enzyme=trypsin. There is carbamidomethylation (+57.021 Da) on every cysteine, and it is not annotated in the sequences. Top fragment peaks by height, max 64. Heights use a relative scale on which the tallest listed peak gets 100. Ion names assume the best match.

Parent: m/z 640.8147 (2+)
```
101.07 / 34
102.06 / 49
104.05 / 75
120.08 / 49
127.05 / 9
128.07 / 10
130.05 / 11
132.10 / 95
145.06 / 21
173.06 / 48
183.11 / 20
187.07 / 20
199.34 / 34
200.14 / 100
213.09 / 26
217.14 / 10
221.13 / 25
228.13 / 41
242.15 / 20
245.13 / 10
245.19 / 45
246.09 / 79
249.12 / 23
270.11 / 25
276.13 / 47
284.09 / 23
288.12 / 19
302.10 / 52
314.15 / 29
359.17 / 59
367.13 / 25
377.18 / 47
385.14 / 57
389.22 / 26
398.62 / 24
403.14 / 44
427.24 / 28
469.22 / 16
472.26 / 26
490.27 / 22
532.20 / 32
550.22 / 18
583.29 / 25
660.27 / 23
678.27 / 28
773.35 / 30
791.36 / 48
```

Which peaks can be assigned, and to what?
132.10 -> y1 +L, 245.19 -> y2 +L, 490.27 -> y4 +MN, 173.06 -> b2 +DG, 302.10 -> b3 +E, 403.14 -> b4 +T, 550.22 -> b5 +F, 678.27 -> b6 +Q, 791.36 -> b7 +L, 472.26 -> y4-H2O, 284.09 -> b3-H2O, 385.14 -> b4-H2O, 532.20 -> b5-H2O, 660.27 -> b6-H2O, 773.35 -> b7-H2O, 145.06 -> a2, 187.07 -> internal-GE, 200.14 -> internal-NL-CO, 217.14 -> internal-LM-CO, 221.13 -> internal-TF-CO, 228.13 -> internal-NL, 242.15 -> internal-QL, 245.13 -> internal-LM, 246.09 -> internal-MN, 249.12 -> internal-TF, 270.11 -> internal-GET-H2O, 276.13 -> internal-FQ, 288.12 -> internal-GET, 359.17 -> internal-LMN, 377.18 -> internal-TFQ, 389.22 -> internal-FQL, 101.07 -> imm. Q, 102.06 -> imm. E, 104.05 -> imm. M, 120.08 -> imm. F

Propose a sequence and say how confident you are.
  DGETFQLMNLL 0.99

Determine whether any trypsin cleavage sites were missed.
None were missed.

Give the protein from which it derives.
RCG31965 (Mup5, A6KDY3), residues 129 to 139.

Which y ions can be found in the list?
y1, y2 and y4.